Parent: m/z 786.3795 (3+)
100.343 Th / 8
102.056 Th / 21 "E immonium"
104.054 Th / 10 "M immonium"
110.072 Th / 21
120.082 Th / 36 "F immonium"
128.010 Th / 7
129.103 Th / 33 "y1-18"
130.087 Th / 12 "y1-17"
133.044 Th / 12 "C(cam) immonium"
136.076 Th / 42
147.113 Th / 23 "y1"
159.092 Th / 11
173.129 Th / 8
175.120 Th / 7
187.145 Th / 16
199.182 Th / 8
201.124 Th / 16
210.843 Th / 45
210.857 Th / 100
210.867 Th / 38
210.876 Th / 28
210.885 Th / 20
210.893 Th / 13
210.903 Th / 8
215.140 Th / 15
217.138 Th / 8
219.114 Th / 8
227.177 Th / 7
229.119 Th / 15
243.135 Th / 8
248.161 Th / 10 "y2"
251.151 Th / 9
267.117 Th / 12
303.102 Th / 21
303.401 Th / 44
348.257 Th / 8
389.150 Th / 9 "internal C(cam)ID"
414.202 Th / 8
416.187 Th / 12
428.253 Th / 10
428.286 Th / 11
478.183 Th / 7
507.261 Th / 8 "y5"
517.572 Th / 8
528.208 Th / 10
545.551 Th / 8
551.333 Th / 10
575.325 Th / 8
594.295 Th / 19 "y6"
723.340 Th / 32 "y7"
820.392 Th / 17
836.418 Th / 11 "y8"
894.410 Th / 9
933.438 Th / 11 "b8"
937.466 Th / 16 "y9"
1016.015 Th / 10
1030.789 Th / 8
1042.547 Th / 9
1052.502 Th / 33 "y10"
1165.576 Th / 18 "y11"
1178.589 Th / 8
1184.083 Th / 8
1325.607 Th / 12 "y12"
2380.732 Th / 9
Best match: QFADTLEQVC(cam)IDTIESGAMTK
Estimated probability: 90%
Formula: C99H161N25O37S2
Calculated mass: 2356.0927 Da
Precursor mass error: +10.2 ppm
Bond coverage: 11 of 20

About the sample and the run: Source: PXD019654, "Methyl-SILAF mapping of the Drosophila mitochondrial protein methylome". The sample was obtained from Drosophila melanogaster. Proteolytic enzyme: trypsin. The fragments were produced by HCD.